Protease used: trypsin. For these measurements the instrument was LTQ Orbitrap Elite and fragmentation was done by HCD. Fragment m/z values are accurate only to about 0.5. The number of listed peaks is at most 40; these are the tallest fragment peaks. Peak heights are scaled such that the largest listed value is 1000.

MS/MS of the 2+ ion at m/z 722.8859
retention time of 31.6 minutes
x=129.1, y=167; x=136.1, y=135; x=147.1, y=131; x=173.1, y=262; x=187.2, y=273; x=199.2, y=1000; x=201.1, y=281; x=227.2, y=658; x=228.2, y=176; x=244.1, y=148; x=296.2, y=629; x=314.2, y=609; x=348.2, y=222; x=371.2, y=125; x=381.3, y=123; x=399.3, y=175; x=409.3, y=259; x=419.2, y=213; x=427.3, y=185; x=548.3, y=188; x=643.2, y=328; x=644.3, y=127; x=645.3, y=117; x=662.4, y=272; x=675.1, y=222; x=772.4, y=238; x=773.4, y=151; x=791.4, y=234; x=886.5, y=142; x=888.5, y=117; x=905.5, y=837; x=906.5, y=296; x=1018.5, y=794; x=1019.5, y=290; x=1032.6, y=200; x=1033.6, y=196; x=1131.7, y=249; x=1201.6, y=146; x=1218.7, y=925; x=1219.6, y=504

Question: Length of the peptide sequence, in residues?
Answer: 13 residues in total.

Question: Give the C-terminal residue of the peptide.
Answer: Residue: lysine (K).

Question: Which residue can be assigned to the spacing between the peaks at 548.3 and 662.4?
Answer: The observed gap, 114.1, agrees with the residue mass of asparagine (N), 114.0.

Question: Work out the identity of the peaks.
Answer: 147.1 = y1 | 348.2 = y3 | 419.2 = y4 | 548.3 = y5 | 662.4 = y6 | 791.4 = y7 | 905.5 = y8 | 1018.5 = y9 | 1131.7 = y10 | 1218.7 = y11 | 227.2 = b2 | 314.2 = b3 | 427.3 = b4 | 129.1 = y1-H2O | 244.1 = y2-NH3 | 888.5 = y8-NH3 | 1201.6 = y11-NH3 | 296.2 = b3-H2O | 409.3 = b4-H2O | 199.2 = a2 | 399.3 = a4 | 906.5 = y8 iso1 | 1019.5 = y9 iso1 | 1219.6 = y11 iso1

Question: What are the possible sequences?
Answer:
#1 ILSLLNENEASNK 99%

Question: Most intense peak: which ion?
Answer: Assignment for m/z 199.2: a2, i.e. the first 2 residues (IL), charge 1+, minus CO.

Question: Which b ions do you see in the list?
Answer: b2, b3 and b4.